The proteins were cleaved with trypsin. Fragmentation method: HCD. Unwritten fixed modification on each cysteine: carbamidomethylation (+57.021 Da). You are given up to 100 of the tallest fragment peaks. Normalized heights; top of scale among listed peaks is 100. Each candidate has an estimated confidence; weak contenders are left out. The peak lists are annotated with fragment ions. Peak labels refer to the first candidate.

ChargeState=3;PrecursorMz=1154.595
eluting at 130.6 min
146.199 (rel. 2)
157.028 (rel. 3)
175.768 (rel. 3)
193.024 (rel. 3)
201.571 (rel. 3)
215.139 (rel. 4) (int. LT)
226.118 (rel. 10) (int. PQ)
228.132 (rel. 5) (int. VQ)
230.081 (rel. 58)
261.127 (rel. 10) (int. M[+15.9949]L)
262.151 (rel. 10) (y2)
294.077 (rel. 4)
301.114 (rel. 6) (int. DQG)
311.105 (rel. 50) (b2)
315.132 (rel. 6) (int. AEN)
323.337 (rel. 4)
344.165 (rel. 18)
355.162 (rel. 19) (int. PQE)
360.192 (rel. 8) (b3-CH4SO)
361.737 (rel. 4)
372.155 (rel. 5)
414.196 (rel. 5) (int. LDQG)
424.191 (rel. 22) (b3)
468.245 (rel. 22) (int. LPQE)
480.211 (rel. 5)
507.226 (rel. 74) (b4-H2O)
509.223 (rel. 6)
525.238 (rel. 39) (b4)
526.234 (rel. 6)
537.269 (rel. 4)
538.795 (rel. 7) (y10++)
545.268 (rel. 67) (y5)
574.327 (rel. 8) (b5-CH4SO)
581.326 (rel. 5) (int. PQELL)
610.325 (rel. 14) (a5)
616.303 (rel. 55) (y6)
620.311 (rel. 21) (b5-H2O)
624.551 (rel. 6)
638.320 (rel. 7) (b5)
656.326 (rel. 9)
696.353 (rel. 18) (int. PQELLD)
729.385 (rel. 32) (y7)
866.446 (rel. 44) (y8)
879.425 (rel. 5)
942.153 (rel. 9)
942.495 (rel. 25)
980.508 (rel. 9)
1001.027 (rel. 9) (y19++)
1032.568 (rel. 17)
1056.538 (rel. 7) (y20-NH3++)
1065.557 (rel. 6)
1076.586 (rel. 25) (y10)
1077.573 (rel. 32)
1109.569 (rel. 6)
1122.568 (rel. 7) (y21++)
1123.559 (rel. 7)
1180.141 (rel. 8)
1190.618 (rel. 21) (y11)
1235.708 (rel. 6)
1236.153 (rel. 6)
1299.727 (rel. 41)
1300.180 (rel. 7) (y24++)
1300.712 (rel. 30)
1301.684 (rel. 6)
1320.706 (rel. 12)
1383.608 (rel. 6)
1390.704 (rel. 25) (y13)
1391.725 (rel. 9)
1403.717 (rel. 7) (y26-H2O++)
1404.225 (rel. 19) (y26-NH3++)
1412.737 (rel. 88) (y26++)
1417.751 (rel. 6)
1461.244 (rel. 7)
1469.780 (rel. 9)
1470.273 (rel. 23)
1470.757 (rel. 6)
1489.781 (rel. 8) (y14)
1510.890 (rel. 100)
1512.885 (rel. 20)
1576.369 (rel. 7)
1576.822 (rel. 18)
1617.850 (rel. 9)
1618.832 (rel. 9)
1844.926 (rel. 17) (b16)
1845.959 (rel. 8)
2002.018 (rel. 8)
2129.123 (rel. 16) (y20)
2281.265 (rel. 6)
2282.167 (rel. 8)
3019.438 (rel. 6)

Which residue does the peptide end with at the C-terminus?
Residue: arginine (R).

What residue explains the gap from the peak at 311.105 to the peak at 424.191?
The step is 113.086; leucine or isoleucine (L/I) has residue mass 113.084 and matches it.

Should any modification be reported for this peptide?
Reportable modification: yes; oxidation on M2.

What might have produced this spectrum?
YM[+15.9949]LTLPQELLDQGVQVQVAENPIHLAPGESR, very high, 99%

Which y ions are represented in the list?
y2, y5, y6, y7, y8, y10, y11, y13, y14, y19, y20, y21, y24 and y26.

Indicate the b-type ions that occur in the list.
b2, b3, b4, b5 and b16.

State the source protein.
Iron-sulfur cluster-binding protein (Bd2614, Q6MK02, Bdellovibrio bacteriovorus), residues 390 to 420.